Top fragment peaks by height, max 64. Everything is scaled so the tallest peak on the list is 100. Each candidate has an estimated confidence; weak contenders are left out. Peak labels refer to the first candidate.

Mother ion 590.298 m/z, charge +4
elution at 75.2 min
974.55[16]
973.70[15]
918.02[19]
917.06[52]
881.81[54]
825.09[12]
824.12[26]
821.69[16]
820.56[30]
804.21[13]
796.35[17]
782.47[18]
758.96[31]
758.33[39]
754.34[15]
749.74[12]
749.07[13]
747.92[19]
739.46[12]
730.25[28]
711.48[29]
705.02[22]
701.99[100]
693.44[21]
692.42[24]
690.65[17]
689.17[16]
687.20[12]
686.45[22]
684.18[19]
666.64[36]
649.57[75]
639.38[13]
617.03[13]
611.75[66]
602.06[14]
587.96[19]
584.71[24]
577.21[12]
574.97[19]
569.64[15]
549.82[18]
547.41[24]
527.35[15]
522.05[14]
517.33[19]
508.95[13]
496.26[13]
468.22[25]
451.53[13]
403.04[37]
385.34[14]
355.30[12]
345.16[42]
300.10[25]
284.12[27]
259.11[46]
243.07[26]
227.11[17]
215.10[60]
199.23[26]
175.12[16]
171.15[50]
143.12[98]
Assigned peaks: 175.12 y1 +R, 517.33 y4 +GER, 259.11 y4(2+), 689.17 y6 +GD, 345.16 y6(2+), 804.21 y7 +D, 617.03 y11(2+), 666.64 y12(2+) +V, 701.99 y13(2+) +A, 758.33 y14(2+) +I, 824.12 y15(2+) +M, 549.82 y15(3+), 881.81 y16(2+) +D, 917.06 y17(2+) +A, 973.70 y18(2+) +L, 649.57 y18(3+), 730.25 y20(3+) +LE, 171.15 b2 +GI, 284.12 b3 +L, 143.12 a2, 611.75 y17(3+) or b12-H2O(2+)
Candidates:
  GILELADMIAVNKADDGDGERR | 0.99
Modified residues: none
Chemical formula: C97H164N30O36S
Calculated monoisotopic mass: 2357.1645 Da
Backbone bonds with an ion: 14 of 21
Protein match: GTPase/ATPase (meaB, Q8RPA0)
Location: 190-211
Protein's organism: Methylorubrum extorquens
Measured neutral mass: 2357.163 Da
Order not fixed by the main ion series: G1-I2, N12-D15, G17-D18, G19-R21

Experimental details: This one is from Methylorubrum extorquens PA1. Conditions of this sample: strain: PA1; material: bacterial cells. The sample was digested using trypsin. The fragmentation method was HCD, and the measurements were made on Orbitrap Fusion. Fragments were measured at unit resolution, so match them within 0.5 m/z.